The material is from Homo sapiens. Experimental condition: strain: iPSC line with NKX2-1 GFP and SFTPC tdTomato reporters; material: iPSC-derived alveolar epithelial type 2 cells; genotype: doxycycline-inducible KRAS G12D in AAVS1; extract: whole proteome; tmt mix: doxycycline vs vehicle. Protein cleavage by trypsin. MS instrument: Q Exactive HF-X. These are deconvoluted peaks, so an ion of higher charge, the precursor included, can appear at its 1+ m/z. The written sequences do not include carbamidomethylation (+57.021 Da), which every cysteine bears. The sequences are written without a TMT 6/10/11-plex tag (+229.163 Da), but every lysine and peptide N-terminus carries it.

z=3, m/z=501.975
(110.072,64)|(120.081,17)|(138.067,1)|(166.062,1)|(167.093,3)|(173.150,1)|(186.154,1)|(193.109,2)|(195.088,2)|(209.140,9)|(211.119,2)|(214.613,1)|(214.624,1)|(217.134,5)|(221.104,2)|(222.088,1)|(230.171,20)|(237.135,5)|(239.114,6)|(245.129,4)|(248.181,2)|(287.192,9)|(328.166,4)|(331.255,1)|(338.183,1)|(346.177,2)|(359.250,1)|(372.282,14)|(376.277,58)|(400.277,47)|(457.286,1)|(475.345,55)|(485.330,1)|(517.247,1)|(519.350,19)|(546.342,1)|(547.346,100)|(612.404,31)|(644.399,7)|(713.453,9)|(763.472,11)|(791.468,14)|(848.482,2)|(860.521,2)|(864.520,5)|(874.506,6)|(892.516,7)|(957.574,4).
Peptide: GLFPFTHVK 99%
Modified residues: only the fixed ones; Formula: C68[13C]8H116N14[15N]2O15; From protein: Crk-like protein (CRKL, P46109); Residues: 284-292; Species: Homo sapiens; Precursor neutral mass: 1502.903 Da; Residues whose order the peaks leave open: none
Peaks accounted for: 110.072 (immonium H), 120.081 (immonium F), 209.140 (int HV-CO), 211.119 (int TH-CO), 217.134 (int FP-CO), 221.104 (int TH-H2O), 230.171 (intact tag), 237.135 (int HV), 239.114 (int TH), 245.129 (int FP), 287.192 (b1), 328.166 (int PFT-H2O), 338.183 (int THV), 346.177 (int PFT), 359.250 (y1-NH3), 372.282 (a2), 376.277 (y1), 400.277 (b2), 475.345 (y2), 519.350 (a3), 547.346 (b3), 612.404 (y3), 644.399 (b4), 713.453 (y4), 763.472 (a5), 791.468 (b5), 860.521 (y5), 864.520 (a6), 874.506 (b6-H2O), 892.516 (b6), 957.574 (y6)